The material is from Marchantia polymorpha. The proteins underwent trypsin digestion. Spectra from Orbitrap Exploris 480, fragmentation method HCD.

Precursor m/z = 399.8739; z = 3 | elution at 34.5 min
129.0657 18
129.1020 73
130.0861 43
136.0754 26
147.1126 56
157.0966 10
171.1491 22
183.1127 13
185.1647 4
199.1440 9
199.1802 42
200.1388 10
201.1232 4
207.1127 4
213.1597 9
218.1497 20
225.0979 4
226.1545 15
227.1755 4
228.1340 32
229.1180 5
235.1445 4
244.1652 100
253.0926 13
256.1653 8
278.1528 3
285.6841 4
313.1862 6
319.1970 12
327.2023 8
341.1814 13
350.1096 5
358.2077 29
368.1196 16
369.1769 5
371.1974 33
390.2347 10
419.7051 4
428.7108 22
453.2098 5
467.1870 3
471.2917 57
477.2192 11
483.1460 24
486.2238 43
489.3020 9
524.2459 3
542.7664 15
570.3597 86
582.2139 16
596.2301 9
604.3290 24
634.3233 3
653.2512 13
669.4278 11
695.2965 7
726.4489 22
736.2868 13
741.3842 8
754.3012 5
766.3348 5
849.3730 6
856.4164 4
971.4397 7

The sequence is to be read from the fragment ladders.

Taking the precursor at m/z 399.8739 with its charge of 3+, we get a neutral mass of 1196.600 Da.

y series, reading in from the C-terminus, initial value water plus a proton (19.018):
y1 147.1126: +128.0948 = K
y2 218.1497: +71.0371 = A
y3 319.1970: +101.0473 = T
y4 390.2347: +71.0377 = A
y5 489.3020: +99.0673 = V
y6 604.3290: +115.0270 = D
y7 741.3842: +137.0552 = H
y8 856.4164: +115.0322 = D
y9 971.4397: +115.0233 = D
From the final y ion to the full peptide (MH+): 226.17 = perhaps L/I + L/I

Reading, N- to C-terminus: [226.17 Da]DDHDVATAK (unresolved stretches are given as masses).

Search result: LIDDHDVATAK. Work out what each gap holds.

226.17 = LI (calculated 226.168)
Peptide mass: 1196.604 Da (calculated).

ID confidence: 0.99
Peak identities: y1 = 147.1126 | y2 = 218.1497 | y3 = 319.1970 | y4 = 390.2347 | y5 = 489.3020 | y6 = 604.3290 | y7 = 741.3842 | y7++ = 371.1974 | y8 = 856.4164 | y8++ = 428.7108 | y9 = 971.4397 | y9++ = 486.2238 | y10++ = 542.7664 | b2 = 227.1755 | y1-H2O = 129.1020 | y1-NH3 = 130.0861 | y2-H2O = 200.1388 | y2-NH3 = 201.1232 | y5-H2O = 471.2917 | y8-H2O++ = 419.7051 | y9-H2O++ = 477.2192 | a2 = 199.1802 | int. DDH = 368.1196 | int. DHDV = 467.1870 | int. DDHD = 483.1460
Another precursor seems to contribute: AGVVLNPK [z=2] - b2 = 129.0657 | b3 = 228.1340 | y2 = 244.1652 | b4 = 327.2023 | y3 = 358.2077 | y5 = 570.3597 | y6 = 669.4278 | y7 = 726.4489